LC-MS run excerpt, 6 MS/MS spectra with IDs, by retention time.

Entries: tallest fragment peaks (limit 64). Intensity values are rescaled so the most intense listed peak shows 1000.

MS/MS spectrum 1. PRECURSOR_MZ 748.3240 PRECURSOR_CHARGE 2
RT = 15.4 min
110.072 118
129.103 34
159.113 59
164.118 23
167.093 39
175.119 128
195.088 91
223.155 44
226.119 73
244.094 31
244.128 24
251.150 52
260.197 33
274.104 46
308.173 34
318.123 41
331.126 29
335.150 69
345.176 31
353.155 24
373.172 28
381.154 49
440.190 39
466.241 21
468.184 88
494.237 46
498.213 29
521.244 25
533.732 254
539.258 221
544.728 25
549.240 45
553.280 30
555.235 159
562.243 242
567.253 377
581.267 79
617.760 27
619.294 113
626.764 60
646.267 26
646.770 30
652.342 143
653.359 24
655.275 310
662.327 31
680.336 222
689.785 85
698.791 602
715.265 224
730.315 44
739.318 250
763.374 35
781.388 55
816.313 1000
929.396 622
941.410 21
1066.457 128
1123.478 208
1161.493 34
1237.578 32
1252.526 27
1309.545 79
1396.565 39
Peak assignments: y1+ 175.119, y2+ 335.150, y3+ 498.213, y4+ 555.235, y5+ 715.265, y6+ 816.313, y7+ 929.396, y8+ 1066.457, y8++ 533.732, y9+ 1123.478, y9++ 562.243, y10+ 1252.526, y10++ 626.764, y11+ 1309.545, y11++ 655.275, y12+ 1396.565, y12++ 698.791, b3+ 244.128, b4+ 373.172, b6+ 567.253, b7+ 680.336, b8+ 781.388, b9+ 941.410, b11+ 1161.493, y2-NH3+ 318.123, y10-H2O++ 617.760, y11-H2O++ 646.267, y12-H2O++ 689.785, b3-H2O+ 226.119, b6-H2O+ 549.240, b7-H2O+ 662.327, b8-H2O+ 763.374, a2+ 159.113, a4+ 345.176, a6+ 539.258, a7+ 652.342, prec-H2O++ 739.318, internal GH-CO 167.093, internal GH 195.088, internal HI-CO 223.155, internal GEG 244.094, internal HI 251.150, internal SGE 274.104, internal GHI 308.173, internal SGEG 331.126, internal GEGH 381.154, immonium H 110.072, y11-H2O++ isotope 646.770
Peptide candidates: {"VSGEGHITC[Carbamidomethyl]GYC[Carbamidomethyl]R": "99%"}
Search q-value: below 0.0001

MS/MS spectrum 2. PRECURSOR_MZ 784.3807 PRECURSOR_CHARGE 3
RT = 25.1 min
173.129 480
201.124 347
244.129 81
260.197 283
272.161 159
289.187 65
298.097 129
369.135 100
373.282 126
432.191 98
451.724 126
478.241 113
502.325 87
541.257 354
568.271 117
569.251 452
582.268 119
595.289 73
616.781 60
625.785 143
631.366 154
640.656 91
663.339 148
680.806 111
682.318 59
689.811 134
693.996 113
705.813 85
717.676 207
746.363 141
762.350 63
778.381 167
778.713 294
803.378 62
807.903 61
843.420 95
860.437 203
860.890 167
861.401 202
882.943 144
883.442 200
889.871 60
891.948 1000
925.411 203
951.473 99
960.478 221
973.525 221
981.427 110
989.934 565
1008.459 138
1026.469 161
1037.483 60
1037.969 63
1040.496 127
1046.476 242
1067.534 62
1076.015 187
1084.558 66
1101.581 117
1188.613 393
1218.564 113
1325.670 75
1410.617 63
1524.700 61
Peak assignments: y2+ 260.197, y3+ 373.282, y4+ 502.325, y5+ 631.366, y7+ 860.437, y8+ 973.525, y9+ 1101.581, y10+ 1188.613, y11+ 1325.670, y11++ 663.339, y14++ 807.903, y15++ 843.420, y16++ 891.948, y17++ 960.478, y18++ 1040.496, y18+++ 693.996, y19++ 1076.015, y19+++ 717.676, b2+ 201.124, b3+ 272.161, b4+ 432.191, b5+ 569.251, b10+ 1026.469, b11++ 582.268, b12++ 625.785, b13++ 689.811, b15++ 803.378, b16++ 860.890, b18++ 989.934, b19++ 1046.476, y9-NH3+ 1084.558, y16-H2O++ 882.943, y16-NH3++ 883.442, y17-H2O++ 951.473, b10-H2O+ 1008.459, b12-H2O++ 616.781, b13-H2O++ 680.806, b18-NH3++ 981.427, b19-NH3++ 1037.969, a2+ 173.129, a5+ 541.257, prec-H2O+++ 778.381, prec-NH3+++ 778.713, internal C[Carbamidomethyl]H 298.097, internal AC[Carbamidomethyl]H 369.135, internal PASTTH 595.289, b16++ isotope 861.401
Peptide candidates: {"SLAC[Carbamidomethyl]HPASTTHSQLNDEELIK": "99%"}
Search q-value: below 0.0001

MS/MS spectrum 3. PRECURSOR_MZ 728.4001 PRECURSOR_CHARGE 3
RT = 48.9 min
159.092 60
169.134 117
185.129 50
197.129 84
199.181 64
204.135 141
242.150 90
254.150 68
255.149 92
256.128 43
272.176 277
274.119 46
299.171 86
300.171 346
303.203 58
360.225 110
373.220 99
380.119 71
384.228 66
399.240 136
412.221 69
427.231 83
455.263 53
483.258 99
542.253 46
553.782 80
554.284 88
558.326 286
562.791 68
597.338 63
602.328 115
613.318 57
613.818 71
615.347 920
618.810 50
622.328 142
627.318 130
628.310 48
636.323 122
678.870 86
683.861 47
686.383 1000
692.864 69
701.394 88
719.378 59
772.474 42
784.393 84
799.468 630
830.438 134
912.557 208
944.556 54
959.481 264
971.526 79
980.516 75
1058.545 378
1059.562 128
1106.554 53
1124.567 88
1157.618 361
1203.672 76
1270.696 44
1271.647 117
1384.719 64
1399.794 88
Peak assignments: y2+ 204.135, y3+ 303.203, y4+ 360.225, y6+ 558.326, y7+ 615.347, y8+ 686.383, y9+ 799.468, y10+ 912.557, y13+ 1203.672, y15+ 1399.794, y20++ 971.526, b3+ 242.150, b4+ 299.171, b5+ 427.231, b6+ 542.253, b8+ 784.393, b10+ 980.516, b12+ 1124.567, b12++ 562.791, b13+ 1271.647, b13++ 636.323, b14+ 1384.719, b14++ 692.864, y7-H2O+ 597.338, b12-H2O+ 1106.554, b12-H2O++ 553.782, b13-H2O++ 627.318, b14-H2O++ 683.861, internal PV-CO 169.134, internal LA 185.129, internal PV 197.129, internal PVG 254.150, internal GPT 256.128, internal PTGVG 412.221, b12-H2O++ isotope 554.284
Peptide candidates: {"AGLGQDNKPVGSFLLAGPTGVGK": "99%"}
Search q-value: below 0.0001
Apparently also in the isolation window: WLVVEEVTQPTR [z=2] - b2+ 300.171, y3+ 373.220, b3+ 399.240, y5+ 602.328, y6+ 701.394, y7+ 830.438, y8+ 959.481, y9+ 1058.545, y10+ 1157.618, y11+ 1270.696

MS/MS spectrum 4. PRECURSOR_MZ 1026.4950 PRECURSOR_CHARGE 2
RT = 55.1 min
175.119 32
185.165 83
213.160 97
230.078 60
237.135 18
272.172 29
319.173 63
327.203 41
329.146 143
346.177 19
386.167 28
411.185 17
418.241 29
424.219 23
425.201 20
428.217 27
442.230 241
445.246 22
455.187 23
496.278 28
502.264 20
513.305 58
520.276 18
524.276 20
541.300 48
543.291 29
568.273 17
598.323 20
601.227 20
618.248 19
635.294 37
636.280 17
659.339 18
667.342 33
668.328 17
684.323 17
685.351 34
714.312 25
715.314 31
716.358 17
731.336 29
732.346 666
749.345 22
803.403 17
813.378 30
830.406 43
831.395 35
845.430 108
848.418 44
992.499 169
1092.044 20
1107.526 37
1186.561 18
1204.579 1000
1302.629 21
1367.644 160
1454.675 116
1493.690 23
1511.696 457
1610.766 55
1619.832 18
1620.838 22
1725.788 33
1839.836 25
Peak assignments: y1+ 175.119, y3+ 319.173, y4+ 418.241, y6+ 635.294, y7+ 732.346, y8+ 845.430, y9+ 992.499, y10+ 1107.526, y11+ 1204.579, y12+ 1367.644, y12++ 684.323, y13+ 1454.675, y14+ 1511.696, y15+ 1610.766, y16+ 1725.788, y17+ 1839.836, b2+ 213.160, b3+ 327.203, b4+ 442.230, b5+ 541.300, b6+ 598.323, b7+ 685.351, b8+ 848.418, y7-NH3+ 715.314, y11-H2O+ 1186.561, y14-H2O+ 1493.690, b4-H2O+ 424.219, b4-NH3+ 425.201, b5-NH3+ 524.276, b7-H2O+ 667.342, b7-NH3+ 668.328, b8-H2O+ 830.406, b8-NH3+ 831.395, b12-H2O+ 1302.629, a2+ 185.165, a5+ 513.305, internal ND 230.078, internal VND 329.146, internal NDVG 386.167, internal VNDV 428.217
Peptide candidates: {"LVNDVGSYPDFLPGC[Carbamidomethyl]VGSR": "99%"}
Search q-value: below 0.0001

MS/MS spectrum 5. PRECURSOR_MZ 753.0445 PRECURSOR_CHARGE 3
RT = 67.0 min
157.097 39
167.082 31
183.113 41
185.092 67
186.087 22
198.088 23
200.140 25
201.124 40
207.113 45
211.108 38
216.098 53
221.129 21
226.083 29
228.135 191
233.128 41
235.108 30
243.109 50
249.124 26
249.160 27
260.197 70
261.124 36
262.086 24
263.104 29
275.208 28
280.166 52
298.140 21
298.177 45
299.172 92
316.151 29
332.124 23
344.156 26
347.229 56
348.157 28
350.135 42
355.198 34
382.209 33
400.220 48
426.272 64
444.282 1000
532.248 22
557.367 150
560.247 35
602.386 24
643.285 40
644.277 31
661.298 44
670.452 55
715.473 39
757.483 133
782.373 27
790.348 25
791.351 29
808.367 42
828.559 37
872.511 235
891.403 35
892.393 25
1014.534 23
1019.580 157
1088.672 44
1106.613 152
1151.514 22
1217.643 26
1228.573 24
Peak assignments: y2+ 260.197, y3+ 347.229, y4+ 444.282, y5+ 557.367, y6+ 670.452, y7+ 757.483, y8+ 872.511, y9+ 1019.580, y10+ 1106.613, b2+ 228.135, b3+ 299.172, b4+ 400.220, b5+ 560.247, b6+ 661.298, b7+ 808.367, b10+ 1151.514, y4-H2O+ 426.272, y11-NH3+ 1217.643, b2-NH3+ 211.108, b4-H2O+ 382.209, b6-H2O+ 643.285, b6-NH3+ 644.277, b8-H2O+ 891.403, b8-NH3+ 892.393, a2+ 200.140, a5+ 532.248, internal PS-CO 157.097, internal PS-H2O 167.082, internal SL-H2O 183.113, internal PS 185.092, internal NA 186.087, internal TN-H2O 198.088, internal SL 201.124, internal SF-CO 207.113, internal TN 216.098, internal TF-CO 221.129, internal SF 235.108, internal NQ 243.109, internal TF 249.124, internal TC[Carbamidomethyl] 262.086, internal FD 263.104, internal IPS-H2O 280.166, internal DSL-H2O 298.140, internal IPS 298.177, internal DSL 316.151, internal SFD-H2O 332.124, internal TNQ 344.156, internal SFD 350.135
Peptide candidates: {"INATC[Carbamidomethyl]TFTNQSFDSLIPSLK": "99%"}
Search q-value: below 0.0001

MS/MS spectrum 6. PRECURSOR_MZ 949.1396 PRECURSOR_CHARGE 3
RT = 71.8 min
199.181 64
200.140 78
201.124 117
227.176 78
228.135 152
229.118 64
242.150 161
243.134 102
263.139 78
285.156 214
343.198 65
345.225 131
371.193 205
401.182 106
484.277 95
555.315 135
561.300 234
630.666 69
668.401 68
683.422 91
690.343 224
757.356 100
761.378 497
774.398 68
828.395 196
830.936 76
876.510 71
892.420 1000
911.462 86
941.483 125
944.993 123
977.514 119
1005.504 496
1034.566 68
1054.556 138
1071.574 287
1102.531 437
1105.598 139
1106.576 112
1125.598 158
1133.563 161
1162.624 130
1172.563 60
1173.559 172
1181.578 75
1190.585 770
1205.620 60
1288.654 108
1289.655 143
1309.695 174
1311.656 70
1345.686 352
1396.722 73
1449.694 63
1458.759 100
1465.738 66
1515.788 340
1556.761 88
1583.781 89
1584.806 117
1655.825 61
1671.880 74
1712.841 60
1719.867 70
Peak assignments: y3+ 345.225, y5+ 561.300, y6+ 690.343, y7+ 761.378, y8+ 892.420, y9+ 1005.504, y10+ 1133.563, y11+ 1190.585, y12+ 1289.655, y13+ 1449.694, y23++ 1181.578, b3+ 242.150, b4+ 371.193, b5+ 484.277, b6+ 555.315, b7+ 668.401, b11+ 1034.566, b12+ 1105.598, b13+ 1162.624, b14+ 1309.695, b15+ 1396.722, b16+ 1556.761, b17+ 1655.825, b18+ 1712.841, y11-NH3+ 1173.559, a4+ 343.198, internal LE 243.134
Peptide candidates: {"GALEIALAHTGAGFSC[Carbamidomethyl]VGQIMAESEGIR": "99%"}
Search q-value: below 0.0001
Apparently also in the isolation window: NLGVGLGYALIAYQSTMK [z=2] - b2+ 228.135, b3+ 285.156, y6+ 757.356, y7+ 828.395, y8+ 941.483, y9+ 1054.556, y10+ 1125.598, y11+ 1288.654, y12+ 1345.686, y13+ 1458.759, y14+ 1515.788, y16+ 1671.880

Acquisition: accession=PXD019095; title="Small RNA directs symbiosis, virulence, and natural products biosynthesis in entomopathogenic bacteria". The sample comes from Photorhabdus laumondii. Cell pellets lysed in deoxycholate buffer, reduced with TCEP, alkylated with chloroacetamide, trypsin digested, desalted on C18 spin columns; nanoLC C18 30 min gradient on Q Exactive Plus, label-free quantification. Digestion: trypsin.